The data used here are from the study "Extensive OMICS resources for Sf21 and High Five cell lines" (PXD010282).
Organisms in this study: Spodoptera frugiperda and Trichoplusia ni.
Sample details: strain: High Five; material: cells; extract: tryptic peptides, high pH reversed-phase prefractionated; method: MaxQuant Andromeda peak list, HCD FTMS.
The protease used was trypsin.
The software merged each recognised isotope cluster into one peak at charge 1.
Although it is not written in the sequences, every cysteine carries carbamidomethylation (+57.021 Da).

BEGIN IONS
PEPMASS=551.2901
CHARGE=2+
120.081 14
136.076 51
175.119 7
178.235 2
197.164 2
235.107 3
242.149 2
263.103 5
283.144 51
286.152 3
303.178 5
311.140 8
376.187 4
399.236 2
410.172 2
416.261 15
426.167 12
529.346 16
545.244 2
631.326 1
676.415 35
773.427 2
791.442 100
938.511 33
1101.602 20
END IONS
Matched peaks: [(175.119, "y1 +R"), (303.178, "y2 +Q"), (416.261, "y3 +I"), (529.346, "y4 +I"), (676.415, "y5 +F"), (791.442, "y6 +D"), (938.511, "y7 +F"), (311.140, "b2 +YF"), (426.167, "b3 +D"), (286.152, "y2-NH3"), (399.236, "y3-NH3"), (773.427, "y6-H2O"), (283.144, "a2"), (235.107, "internal FD-CO"), (242.149, "internal IQ"), (263.103, "internal FD"), (376.187, "internal DFI"), (410.172, "internal FDF"), (120.081, "imm(F)"), (136.076, "imm(Y)")]
Suggested sequence: YFDFIIQR
Confidence: almost certain
Modifications: none | Precursor mass error: +0.2 ppm | Matched intensity: 93% | Bonds covered: 7 of 7 | Source protein: Importin subunit beta-1 (LOC113493477, A0A7E5VG59) | Residues: 507-514 | Observed mass: 1100.566 Da